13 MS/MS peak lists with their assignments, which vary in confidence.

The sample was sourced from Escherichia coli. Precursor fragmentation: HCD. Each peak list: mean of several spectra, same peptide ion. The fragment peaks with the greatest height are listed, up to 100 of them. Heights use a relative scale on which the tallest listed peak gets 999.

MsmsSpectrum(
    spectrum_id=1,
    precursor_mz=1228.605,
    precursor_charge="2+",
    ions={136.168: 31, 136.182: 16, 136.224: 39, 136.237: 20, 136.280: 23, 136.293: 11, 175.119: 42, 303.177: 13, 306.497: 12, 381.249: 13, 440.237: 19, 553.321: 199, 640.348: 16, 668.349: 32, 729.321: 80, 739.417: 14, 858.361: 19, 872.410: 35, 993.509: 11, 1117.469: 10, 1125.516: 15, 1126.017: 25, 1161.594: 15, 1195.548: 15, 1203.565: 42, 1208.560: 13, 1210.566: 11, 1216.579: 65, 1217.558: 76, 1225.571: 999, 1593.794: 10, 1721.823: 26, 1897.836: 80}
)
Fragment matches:
175.119: y1
303.177: y3
440.237: y4
553.321: y5
668.349: y6
993.509: y9
1161.594: y11
Proposed peptide: LSPFFDEMRATPAPVEDIHGAR [very likely]
Monoisotopic mass: 2455.1954 Da; Stretches of unproven order: L1-T11, P12-A13, P14-E16, G20-A21

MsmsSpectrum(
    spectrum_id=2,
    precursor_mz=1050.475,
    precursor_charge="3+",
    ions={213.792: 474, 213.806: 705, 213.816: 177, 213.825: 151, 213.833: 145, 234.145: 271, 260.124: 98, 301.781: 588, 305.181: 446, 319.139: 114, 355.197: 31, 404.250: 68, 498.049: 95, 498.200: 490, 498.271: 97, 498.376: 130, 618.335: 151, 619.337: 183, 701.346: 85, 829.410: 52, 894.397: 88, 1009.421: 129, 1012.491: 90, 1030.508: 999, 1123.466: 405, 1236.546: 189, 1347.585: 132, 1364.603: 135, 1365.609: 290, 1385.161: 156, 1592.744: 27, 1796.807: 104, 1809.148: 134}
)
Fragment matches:
234.145: y2
260.124: b3
305.181: y3
319.139: int(GFN)
355.197: b4-H2O
404.250: y4
619.337: y6
701.346: b7
829.410: b9
894.397: y8
1009.421: y9
1123.466: y10
1236.546: y11
1347.585: y12-NH3
1364.603: y12
Proposed peptide: TASLAQEGATSS(ph)AVGFNIQLNDC(cam)DTNVASK [long shot] / TASLAQEGATS(ph)SAVGFNIQLNDC(cam)DTNVASK [long shot] / TASLAQEGAT(ph)SSAVGFNIQLNDC(cam)DTNVASK [long shot]
Organism: Escherichia coli

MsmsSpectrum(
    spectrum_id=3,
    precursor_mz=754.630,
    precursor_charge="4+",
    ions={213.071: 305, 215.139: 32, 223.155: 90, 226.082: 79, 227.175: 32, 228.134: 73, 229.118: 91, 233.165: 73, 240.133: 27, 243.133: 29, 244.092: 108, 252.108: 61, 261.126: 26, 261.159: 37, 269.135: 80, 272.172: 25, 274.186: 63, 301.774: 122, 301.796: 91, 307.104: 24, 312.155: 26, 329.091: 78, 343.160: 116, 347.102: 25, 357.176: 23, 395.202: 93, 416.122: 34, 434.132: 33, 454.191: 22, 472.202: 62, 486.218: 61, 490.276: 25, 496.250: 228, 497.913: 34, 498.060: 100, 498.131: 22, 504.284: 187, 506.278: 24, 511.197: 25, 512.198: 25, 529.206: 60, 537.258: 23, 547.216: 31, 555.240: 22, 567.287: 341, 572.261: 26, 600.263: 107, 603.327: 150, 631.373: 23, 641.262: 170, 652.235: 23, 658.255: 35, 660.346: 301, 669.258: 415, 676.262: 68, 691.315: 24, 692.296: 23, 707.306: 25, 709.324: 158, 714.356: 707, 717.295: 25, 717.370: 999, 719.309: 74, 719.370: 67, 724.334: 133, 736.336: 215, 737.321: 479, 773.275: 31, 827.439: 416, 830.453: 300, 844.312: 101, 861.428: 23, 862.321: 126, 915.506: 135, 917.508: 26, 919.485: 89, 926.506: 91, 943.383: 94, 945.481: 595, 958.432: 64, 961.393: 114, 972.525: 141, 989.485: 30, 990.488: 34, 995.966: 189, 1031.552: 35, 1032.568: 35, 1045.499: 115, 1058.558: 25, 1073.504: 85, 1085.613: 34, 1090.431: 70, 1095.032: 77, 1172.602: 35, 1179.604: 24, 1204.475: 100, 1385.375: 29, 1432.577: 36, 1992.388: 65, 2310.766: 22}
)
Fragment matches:
227.175: b2
357.176: int(LDQ)
395.202: y3
496.250: y4
504.284: y9-H2O 2+
567.287: y5
714.356: y6
827.439: y7
926.506: y8
989.485: b8
990.488: b8 isotope
995.966: b17 2+
1045.499: b18 2+
1095.032: b19 2+
Proposed peptide: LLMEHHLDQGRESLESDVVIFATGYR [very likely]
Monoisotopic mass: 3014.4920 Da; Stretches of unproven order: M3-D8, Q9-D17, G24-R26

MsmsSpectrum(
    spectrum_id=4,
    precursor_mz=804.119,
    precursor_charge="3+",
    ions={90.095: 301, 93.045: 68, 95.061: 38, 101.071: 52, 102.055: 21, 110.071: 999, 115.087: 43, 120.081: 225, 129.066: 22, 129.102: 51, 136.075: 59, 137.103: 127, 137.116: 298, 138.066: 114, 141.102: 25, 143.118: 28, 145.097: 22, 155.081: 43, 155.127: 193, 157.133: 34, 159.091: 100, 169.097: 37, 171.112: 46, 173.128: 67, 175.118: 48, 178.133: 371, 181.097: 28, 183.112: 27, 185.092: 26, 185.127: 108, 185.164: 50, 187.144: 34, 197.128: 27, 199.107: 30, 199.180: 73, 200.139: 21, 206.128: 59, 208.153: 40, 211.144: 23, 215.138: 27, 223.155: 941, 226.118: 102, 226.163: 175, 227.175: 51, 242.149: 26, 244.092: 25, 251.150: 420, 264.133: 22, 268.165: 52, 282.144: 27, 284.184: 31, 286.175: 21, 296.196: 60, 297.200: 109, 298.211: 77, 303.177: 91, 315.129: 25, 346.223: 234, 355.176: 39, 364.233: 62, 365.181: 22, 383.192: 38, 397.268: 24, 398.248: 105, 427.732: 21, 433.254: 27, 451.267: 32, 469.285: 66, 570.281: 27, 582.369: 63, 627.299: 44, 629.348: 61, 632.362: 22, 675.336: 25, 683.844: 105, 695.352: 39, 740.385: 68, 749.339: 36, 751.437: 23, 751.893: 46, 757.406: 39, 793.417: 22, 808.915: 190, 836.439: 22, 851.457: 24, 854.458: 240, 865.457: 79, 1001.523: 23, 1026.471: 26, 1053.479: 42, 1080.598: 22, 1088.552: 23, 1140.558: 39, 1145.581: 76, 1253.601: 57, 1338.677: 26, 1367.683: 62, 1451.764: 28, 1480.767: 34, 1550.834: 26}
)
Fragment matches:
110.071: H immonium
137.116: y1-H2O
155.127: y1
157.133: int(LA-CO)
185.127: int(LA)
199.180: int(II-CO)
208.153: y2-H2O
223.155: a2
226.163: y2
227.175: int(II)
251.150: b2
268.165: int(LAT-H2O)
282.144: int(R(+10)D)
286.175: int(LAT)
297.200: y3
346.223: b3-H2O
364.233: b3
398.248: y4
433.254: b4-H2O
451.267: b4
469.285: y5
582.369: y6
695.352: b12 2+
751.893: b13 2+
793.417: b7
808.915: b14 2+
865.457: b15 2+
1080.598: y20 2+
Proposed peptide: HIISINDLSR(+10)DDLNLVLATAAK(+8) [near certain]
Monoisotopic mass: 2409.3346 Da; Organism: Escherichia coli; Stretches of unproven order: H1-I2, I5-D7, L8-D12

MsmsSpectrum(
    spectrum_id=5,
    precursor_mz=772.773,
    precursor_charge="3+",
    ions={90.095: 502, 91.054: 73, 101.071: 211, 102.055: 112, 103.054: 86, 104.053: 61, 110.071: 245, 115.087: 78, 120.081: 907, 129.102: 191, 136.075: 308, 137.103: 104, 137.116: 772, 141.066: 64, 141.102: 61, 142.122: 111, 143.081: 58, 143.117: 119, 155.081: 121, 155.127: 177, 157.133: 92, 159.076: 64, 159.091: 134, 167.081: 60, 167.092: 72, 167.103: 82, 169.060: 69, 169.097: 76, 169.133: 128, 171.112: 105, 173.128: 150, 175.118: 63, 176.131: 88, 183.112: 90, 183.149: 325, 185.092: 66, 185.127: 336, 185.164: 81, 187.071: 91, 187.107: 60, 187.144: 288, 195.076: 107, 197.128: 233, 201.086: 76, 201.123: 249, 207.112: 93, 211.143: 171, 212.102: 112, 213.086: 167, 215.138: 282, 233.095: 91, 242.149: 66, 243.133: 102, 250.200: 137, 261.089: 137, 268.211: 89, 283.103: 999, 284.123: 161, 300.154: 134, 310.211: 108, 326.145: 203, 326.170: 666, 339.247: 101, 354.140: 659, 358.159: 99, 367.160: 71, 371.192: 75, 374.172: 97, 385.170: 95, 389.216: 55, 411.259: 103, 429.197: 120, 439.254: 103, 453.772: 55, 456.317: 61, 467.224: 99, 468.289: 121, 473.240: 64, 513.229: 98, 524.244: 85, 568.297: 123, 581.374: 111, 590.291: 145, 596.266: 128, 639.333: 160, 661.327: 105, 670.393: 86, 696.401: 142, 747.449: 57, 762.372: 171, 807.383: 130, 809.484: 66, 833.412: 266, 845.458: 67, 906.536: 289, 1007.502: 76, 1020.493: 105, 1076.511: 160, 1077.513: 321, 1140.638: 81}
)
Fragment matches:
101.071: Q immonium
102.055: E immonium
120.081: F immonium
137.116: y1-H2O
155.127: y1
187.144: a2
197.128: b2-H2O
215.138: b2
250.200: y2-H2O
268.211: y2
310.211: b3-H2O
339.247: y3
453.772: y8 2+
468.289: y4
581.374: y5
696.401: y6
747.449: b7
809.484: y7
906.536: y8
1140.638: y10
Proposed peptide: ITLK(+8)PGETQTVSFPIDIEALK(+8) [near certain]
Monoisotopic mass: 2315.2959 Da; Organism: Escherichia coli; Stretches of unproven order: I1-T2, L3-E7, T8-V11, S12-F13

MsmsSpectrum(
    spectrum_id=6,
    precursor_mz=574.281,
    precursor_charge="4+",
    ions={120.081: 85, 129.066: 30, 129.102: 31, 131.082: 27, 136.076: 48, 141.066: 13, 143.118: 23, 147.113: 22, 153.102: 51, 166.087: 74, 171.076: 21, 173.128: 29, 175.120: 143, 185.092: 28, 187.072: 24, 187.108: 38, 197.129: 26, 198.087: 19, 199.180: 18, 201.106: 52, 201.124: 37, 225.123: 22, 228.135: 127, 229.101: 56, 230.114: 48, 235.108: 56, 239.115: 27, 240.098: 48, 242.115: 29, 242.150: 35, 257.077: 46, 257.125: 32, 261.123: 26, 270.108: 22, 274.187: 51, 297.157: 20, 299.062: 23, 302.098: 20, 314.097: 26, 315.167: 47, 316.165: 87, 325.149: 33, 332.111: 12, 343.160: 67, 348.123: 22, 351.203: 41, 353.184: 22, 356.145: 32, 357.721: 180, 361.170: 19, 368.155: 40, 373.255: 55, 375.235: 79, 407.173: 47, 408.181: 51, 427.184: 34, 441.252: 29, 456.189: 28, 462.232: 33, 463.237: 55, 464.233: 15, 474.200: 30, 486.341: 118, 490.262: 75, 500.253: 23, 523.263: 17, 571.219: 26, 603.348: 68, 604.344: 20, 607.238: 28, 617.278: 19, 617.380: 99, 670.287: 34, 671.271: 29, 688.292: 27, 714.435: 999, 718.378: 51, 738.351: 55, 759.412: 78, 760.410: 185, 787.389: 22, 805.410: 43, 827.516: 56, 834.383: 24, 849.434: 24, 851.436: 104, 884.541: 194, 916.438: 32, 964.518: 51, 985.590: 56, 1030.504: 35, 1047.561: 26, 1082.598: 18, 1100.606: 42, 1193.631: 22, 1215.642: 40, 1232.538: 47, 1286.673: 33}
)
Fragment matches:
131.082: a2
141.066: b2-H2O
175.120: y1
187.072: int(AD)
201.106: int(PM-CO)
228.135: int(VQ)
229.101: int(PM)
230.114: int(SAA)
242.115: b3-H2O
274.187: y2
297.157: int(VQS-H2O)
302.098: int(ADD)
314.097: int(DDT-H2O)
315.167: int(VQS)
332.111: int(DDT)
343.160: b4-H2O
357.721: y6 2+
361.170: b4
373.255: y3
441.252: int(PMLV)
486.341: y4
617.380: y5
714.435: y6
827.516: y7
884.541: y8
985.590: y9
1082.598: y10-H2O
1100.606: y10
1215.642: y11
1286.673: y12
Proposed peptide: ASTTM(ox)DVQSAADDTGLPMLVVR [near certain]
Monoisotopic mass: 2293.0930 Da; Organism: Escherichia coli; Stretches of unproven order: A1-T4, M5-A10

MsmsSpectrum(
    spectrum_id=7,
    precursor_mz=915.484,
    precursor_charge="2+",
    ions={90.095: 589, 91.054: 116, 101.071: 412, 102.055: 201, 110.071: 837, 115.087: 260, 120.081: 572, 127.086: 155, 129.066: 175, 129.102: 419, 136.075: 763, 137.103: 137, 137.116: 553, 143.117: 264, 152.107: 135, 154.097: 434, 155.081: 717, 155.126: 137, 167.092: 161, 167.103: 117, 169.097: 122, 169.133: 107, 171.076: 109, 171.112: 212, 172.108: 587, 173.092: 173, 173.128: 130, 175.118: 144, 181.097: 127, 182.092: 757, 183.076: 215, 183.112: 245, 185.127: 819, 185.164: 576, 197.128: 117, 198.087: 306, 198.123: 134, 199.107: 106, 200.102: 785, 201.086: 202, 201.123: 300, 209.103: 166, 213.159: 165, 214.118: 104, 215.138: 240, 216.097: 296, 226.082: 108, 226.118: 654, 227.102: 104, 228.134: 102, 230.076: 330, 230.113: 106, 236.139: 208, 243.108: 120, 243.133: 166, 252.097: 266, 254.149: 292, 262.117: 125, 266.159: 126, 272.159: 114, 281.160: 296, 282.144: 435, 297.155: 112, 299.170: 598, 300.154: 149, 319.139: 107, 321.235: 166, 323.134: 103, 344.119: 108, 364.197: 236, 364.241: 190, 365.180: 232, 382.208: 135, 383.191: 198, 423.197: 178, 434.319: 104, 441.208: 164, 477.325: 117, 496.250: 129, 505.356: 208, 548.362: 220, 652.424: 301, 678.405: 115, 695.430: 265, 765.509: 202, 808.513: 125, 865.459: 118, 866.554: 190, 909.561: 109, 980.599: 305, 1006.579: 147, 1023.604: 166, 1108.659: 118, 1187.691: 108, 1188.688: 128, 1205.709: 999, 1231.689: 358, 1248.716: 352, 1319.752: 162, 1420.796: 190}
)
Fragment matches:
101.071: a1
120.081: F immonium
172.108: a2
182.092: b2-H2O
183.076: b2-NH3
200.102: b2
281.160: b3-H2O
282.144: b3-NH3
299.170: b3
Proposed peptide: QAVT(carb)NPQNTLFAIK(carb)R(carb) [toss-up]

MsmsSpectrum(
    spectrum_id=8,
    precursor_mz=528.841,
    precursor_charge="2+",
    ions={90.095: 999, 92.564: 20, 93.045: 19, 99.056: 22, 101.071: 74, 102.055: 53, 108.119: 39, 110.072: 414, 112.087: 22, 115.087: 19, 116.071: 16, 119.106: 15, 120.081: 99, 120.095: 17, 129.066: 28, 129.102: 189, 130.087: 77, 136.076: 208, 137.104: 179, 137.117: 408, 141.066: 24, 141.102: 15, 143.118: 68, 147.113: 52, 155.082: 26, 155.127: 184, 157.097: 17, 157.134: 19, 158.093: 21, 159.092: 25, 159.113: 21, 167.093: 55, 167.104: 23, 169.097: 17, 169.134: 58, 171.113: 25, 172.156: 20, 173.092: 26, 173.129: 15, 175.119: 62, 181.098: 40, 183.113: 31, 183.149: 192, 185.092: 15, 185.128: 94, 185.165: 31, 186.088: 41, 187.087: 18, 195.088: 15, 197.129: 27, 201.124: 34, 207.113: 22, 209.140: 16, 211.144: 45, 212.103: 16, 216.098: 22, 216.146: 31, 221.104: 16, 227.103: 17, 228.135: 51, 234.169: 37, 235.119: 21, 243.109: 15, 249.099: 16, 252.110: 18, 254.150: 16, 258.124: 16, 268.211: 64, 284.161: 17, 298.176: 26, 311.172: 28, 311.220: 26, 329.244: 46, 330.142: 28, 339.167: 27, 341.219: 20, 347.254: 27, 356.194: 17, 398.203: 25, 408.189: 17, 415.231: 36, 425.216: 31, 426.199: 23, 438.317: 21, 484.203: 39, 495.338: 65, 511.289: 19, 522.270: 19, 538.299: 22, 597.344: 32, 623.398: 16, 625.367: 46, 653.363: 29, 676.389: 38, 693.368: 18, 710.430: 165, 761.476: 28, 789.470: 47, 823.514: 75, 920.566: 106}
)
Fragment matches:
101.071: Q immonium
137.117: y1-H2O
155.127: y1
234.169: b2
268.211: y2
329.244: b3-H2O
347.254: b3
438.317: y4
495.338: y5
623.398: y6
676.389: b7
710.430: y7
761.476: a8
789.470: b8
823.514: y8
920.566: y9
Proposed peptide: K(+8)PISQGGLLK(+8) [near certain]
Monoisotopic mass: 1055.6674 Da; Organism: Escherichia coli; Stretches of unproven order: none

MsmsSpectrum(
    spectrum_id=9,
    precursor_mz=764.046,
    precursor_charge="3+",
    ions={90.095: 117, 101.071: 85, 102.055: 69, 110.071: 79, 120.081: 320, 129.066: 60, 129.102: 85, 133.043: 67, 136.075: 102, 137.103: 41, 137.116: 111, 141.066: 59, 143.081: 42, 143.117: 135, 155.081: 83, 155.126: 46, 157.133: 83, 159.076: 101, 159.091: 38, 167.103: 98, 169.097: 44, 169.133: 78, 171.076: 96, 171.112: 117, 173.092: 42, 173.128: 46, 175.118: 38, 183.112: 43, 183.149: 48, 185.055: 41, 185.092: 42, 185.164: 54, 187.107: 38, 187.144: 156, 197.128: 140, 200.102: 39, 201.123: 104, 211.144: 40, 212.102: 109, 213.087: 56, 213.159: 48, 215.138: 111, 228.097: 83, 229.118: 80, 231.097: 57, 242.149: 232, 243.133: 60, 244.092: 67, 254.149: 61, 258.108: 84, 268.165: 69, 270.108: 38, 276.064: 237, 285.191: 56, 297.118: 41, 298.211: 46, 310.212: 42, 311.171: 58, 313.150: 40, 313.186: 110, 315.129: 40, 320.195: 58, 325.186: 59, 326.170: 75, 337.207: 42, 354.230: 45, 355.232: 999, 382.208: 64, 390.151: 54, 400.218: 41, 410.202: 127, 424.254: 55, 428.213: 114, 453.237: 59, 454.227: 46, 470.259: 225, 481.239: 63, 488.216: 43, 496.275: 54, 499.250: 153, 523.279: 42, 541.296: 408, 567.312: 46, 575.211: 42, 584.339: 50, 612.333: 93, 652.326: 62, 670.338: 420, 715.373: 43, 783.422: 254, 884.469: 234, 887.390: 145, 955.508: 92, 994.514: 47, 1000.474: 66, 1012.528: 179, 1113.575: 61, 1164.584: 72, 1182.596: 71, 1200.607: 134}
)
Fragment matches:
101.071: a2
102.055: E immonium
129.066: b2
133.043: C(cam) immonium
159.076: y1-NH3
242.149: b3
285.191: a4
313.186: b4
400.218: a5
410.202: b5-H2O
428.213: b5
481.239: b6-H2O
499.250: b6
584.339: a7
612.333: b7
887.390: b9
1000.474: b10
Proposed peptide: AGLADAIC(cam)DLVSTGATLEAN(deam)GLR(cit) [very likely]
Monoisotopic mass: 2289.1158 Da; Organism: Escherichia coli; Stretches of unproven order: A1-G2, C8-D9, V11-R23

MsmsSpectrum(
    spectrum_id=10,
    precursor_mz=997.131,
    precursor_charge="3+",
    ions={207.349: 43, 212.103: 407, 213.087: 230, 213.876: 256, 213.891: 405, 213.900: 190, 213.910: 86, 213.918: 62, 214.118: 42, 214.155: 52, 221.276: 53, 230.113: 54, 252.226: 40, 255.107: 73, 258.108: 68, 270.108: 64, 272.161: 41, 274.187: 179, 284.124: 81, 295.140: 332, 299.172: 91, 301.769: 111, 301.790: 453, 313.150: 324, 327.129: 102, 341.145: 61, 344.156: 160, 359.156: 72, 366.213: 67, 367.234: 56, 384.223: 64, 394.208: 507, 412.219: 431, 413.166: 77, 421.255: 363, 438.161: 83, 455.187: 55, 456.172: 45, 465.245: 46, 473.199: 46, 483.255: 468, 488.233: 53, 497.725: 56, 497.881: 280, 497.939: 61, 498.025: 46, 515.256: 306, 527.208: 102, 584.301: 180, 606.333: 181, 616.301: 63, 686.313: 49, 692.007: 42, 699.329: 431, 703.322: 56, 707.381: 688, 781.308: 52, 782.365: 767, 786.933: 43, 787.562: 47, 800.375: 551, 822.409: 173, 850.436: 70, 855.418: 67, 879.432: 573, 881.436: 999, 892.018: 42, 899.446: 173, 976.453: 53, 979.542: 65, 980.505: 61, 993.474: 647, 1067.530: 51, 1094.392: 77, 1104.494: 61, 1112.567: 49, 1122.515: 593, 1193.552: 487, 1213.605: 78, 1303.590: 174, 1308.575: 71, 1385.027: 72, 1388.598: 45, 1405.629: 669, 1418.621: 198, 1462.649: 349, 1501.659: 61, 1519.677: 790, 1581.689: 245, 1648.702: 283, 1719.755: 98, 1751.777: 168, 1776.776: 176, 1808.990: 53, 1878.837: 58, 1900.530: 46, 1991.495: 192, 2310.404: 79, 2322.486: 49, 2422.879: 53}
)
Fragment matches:
212.103: b2
213.087: int(PD)
214.118: int(VN)
230.113: int(TGA)
258.108: int(GAE)
270.108: int(GPD)
272.161: int(TVA)
274.187: y2
284.124: int(PDA)
295.140: b3-H2O
313.150: b3
327.129: int(GGPD)
341.145: int(EGGP)
344.156: int(NTGA)
359.156: int(TGAE)
384.223: a4
394.208: b4-H2O
412.219: b4
413.166: int(PDAE)
421.255: y3
465.245: b5-H2O
483.255: b5
488.233: y9-H2O 2+
527.208: int(PDAEN)
584.301: b6
606.333: y5
699.329: b7
703.322: y13 2+
707.381: y6
782.365: b8-H2O
800.375: b8
822.409: y7
879.432: y8
881.436: b9-H2O
899.446: b9
976.453: y9-NH3
980.505: b10-H2O
993.474: y9
1122.515: y10
1193.552: y11
1213.605: b12
1308.575: y12
1388.598: y13-NH3
1405.629: y13
1462.649: y14
1501.659: y15-H2O
1519.677: y15
1648.702: y16
1719.755: y17
1776.776: y18
Proposed peptide: (cam)-PGTVATDTVVNTGAEGGPDAENGDTGQFVR [near certain]
Monoisotopic mass: 2988.3697 Da; Organism: Escherichia coli; Stretches of unproven order: P1-G2, V10-T12, G26-Q27, V29-R30

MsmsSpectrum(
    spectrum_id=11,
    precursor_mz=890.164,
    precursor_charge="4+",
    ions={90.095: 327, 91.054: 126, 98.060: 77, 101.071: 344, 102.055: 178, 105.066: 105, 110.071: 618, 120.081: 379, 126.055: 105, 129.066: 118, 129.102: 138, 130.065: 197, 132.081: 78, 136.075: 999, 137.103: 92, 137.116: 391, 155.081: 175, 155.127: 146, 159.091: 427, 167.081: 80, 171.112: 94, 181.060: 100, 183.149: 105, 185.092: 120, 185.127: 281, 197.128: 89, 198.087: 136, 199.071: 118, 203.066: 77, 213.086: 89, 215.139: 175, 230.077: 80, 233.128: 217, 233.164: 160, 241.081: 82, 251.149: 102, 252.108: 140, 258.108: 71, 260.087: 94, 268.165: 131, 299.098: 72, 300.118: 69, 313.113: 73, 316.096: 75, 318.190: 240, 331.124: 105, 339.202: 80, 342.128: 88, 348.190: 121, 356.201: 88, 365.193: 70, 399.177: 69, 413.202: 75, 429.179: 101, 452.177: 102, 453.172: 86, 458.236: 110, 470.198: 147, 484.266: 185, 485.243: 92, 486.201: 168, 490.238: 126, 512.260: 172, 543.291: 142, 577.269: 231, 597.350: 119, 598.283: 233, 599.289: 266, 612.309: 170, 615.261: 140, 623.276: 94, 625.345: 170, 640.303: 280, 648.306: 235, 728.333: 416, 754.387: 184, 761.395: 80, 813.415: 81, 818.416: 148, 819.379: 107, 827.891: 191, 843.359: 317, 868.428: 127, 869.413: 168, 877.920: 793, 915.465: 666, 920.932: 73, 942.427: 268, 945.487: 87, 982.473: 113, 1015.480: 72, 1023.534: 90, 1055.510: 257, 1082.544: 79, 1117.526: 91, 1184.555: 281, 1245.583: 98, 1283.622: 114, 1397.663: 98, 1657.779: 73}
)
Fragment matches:
101.071: Q immonium
102.055: E immonium
110.071: H immonium
120.081: F immonium
136.075: Y immonium
185.127: y1
233.164: a2
348.190: y2
365.193: int(NHL)
399.177: int(FNH)
484.266: a4
485.243: y3
512.260: b4
597.350: a5
599.289: y4
625.345: b5
728.333: y5
754.387: b6
843.359: y6
868.428: b7
869.413: y14-NH3 2+
877.920: y14 2+
942.427: y7
982.473: b8
1055.510: y8
1184.555: y9
1283.622: y10
1397.663: y11
1657.779: y13
Proposed peptide: LFNHLENNQSQSNGGYPPYNVELVDENHYR(+10) [near certain]
Monoisotopic mass: 3556.6271 Da; Organism: Escherichia coli; Stretches of unproven order: L1-H4, Q9-Y16, P18-Y19

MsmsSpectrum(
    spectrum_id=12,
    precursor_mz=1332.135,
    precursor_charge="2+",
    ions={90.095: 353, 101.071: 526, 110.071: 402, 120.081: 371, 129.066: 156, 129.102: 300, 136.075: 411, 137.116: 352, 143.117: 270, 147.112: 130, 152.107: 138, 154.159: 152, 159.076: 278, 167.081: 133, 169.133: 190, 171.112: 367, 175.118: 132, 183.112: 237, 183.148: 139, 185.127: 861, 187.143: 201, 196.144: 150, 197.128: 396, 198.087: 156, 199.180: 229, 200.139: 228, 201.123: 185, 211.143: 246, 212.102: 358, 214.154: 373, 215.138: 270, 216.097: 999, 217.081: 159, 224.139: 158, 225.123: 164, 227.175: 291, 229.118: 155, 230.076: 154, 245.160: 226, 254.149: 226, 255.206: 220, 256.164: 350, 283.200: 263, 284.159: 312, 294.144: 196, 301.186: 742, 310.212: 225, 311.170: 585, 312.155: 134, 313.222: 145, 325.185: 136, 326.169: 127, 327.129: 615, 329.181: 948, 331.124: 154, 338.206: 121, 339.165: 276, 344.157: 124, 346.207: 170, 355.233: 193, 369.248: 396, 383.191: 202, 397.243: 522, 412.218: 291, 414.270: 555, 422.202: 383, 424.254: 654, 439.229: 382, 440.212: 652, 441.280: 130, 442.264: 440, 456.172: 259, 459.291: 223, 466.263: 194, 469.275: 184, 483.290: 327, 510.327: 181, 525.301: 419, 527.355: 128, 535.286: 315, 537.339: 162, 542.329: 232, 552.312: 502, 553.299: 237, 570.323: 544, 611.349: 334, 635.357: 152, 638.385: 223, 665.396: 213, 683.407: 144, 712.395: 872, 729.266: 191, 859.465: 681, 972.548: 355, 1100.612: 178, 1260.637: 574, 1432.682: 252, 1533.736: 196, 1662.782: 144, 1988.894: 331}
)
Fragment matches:
101.071: Q immonium
120.081: F immonium
175.118: y1
187.143: a2
197.128: b2-H2O
215.138: b2
254.149: b3-H2O
301.186: a4
311.170: b4-H2O
329.181: b4
414.270: a5
424.254: b5-H2O
442.264: b5
542.329: a6
552.312: b6-H2O
553.299: b6-NH3
570.323: b6
665.396: b7-H2O
683.407: b7
Proposed peptide: LTGGLQLPN(deam)DETGDC(cam)QLFTQ(deam)NLAR [long shot] / LTGGLQLPN(deam)DETGDC(cam)Q(deam)LFTQNLAR [long shot] / LTGGLQLPN(deam)DETGDC(cam)QLFTQN(deam)LAR [long shot] / LTGGLQLPNDETGDC(cam)Q(deam)LFTQ(deam)NLAR [long shot]

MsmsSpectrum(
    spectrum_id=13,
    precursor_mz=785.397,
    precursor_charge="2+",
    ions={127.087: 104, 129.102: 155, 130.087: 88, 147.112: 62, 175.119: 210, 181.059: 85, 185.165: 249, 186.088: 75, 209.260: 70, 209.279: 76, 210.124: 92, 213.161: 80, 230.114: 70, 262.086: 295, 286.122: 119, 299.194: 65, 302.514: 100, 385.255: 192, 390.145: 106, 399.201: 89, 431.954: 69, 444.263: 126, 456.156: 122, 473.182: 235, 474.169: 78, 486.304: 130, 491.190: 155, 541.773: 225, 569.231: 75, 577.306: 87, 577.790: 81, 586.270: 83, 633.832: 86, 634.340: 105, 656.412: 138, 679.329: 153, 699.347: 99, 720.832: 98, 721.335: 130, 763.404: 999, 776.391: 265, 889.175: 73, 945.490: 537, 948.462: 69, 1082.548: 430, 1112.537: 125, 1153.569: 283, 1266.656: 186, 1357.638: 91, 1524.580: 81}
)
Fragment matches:
175.119: y1
286.122: b2-H2O
385.255: y3
399.201: b3-H2O
486.304: y4
541.773: y9 2+
577.306: y10 2+
633.832: y11 2+
634.340: y11 2+ isotope
656.412: y6
721.335: y12 2+
776.391: parent-H2O 2+
945.490: y8
1082.548: y9
1153.569: y10
1266.656: y11
Proposed peptide: KM(co2)LAHC(cam)EAVTPIR [near certain]
Monoisotopic mass: 1568.7803 Da; Organism: Escherichia coli; Stretches of unproven order: C6-E7, A8-V9, P11-I12